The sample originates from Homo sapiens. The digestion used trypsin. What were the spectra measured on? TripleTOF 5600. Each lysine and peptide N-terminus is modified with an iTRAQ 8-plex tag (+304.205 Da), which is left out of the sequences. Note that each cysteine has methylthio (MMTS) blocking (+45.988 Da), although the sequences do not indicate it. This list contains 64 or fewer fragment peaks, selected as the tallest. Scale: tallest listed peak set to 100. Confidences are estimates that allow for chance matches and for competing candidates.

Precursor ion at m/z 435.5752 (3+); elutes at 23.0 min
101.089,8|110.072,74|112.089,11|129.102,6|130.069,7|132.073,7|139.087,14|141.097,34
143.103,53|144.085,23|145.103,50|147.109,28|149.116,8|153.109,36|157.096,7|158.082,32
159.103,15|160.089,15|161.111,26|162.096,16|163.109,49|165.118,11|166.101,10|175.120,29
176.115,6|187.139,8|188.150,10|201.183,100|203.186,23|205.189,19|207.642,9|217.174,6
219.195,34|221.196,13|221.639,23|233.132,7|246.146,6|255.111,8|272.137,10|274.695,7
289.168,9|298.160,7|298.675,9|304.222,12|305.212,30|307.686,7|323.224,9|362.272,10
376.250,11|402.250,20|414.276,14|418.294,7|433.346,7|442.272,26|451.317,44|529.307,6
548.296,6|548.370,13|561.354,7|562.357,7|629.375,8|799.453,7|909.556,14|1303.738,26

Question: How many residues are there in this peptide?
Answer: A total of 8 residues.

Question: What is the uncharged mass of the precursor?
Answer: Neutral mass: 1303.704 Da; formula: (m/z − 1.00728) × 3.

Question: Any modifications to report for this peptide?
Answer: Yes. Modification list: oxidation on M3.

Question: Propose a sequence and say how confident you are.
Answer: HSM[+15.9949]NILNR, probability 98%

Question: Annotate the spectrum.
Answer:
imm(H) 110.072
imm(R-NH3) 112.089
y1 175.120
b1++ 221.639
y2-NH3 272.137
y2 289.168
tag ion 305.212
y3 402.250
a1 414.276
b1 442.272
b2 529.307
y5 629.375
y7-CH4SO 799.453

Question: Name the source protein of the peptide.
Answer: ATP-dependent RNA helicase DDX19A (DDX19A, Q9NUU7), residues 446 to 453 (not unique: other genes encoding it, 1).

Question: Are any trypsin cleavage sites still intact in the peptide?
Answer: There are none.

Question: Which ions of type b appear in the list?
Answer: b1 and b2.

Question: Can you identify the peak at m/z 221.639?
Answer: Assignment for m/z 221.639: b1++, i.e. the first residue (H), charge 2+.